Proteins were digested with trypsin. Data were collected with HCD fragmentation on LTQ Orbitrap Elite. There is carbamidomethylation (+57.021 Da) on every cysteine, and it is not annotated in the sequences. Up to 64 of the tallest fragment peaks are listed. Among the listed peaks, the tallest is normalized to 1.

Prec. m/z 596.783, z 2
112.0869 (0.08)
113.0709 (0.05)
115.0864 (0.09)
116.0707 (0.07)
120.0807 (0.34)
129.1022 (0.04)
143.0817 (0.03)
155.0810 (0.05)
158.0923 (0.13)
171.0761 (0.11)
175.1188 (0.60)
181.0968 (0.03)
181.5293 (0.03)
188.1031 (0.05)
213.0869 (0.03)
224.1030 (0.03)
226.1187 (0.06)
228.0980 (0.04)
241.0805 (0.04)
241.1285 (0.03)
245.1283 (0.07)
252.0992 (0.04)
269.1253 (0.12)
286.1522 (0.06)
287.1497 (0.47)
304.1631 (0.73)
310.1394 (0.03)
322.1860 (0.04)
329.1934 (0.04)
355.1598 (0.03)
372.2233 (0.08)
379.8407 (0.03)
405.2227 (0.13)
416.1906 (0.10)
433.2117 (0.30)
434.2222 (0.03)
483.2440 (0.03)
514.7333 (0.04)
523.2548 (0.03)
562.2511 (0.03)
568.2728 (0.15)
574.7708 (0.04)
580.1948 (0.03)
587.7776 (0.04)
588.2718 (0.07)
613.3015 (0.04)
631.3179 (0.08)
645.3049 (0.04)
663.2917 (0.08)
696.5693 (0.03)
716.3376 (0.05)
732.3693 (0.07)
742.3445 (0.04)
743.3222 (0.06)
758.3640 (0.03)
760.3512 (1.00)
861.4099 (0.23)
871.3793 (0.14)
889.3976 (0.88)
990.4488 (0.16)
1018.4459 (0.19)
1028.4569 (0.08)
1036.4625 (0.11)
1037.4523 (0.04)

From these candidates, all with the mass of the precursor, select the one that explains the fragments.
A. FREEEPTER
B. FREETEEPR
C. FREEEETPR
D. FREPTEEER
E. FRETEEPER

(D)
b and y ions matched in the spectrum: 8 for A, 7 for B, 7 for C, 10 for D and 7 for E.

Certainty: very strong, 99%
Identified fragments: {"y1": 175.1188, "y2": 304.1631, "y4": 562.2511, "y5": 663.2917, "y8++": 523.2548, "b3": 433.2117, "b5": 631.3179, "b6": 760.3512, "b7": 889.3976, "b8": 1018.4459, "y1-NH3": 158.0923, "y2-H2O": 286.1522, "y8-NH3": 1028.4569, "y8-NH3++": 514.7333, "b2-NH3": 287.1497, "b3-NH3": 416.1906, "b5-H2O": 613.3015, "b6-H2O": 742.3445, "b6-NH3": 743.3222, "b7-H2O": 871.3793, "a3": 405.2227, "a6": 732.3693, "a7": 861.4099, "a8": 990.4488, "prec-H2O++": 587.7776, "prec-NH3++": 588.2718, "immonium R-NH3": 112.0869, "immonium F": 120.0807}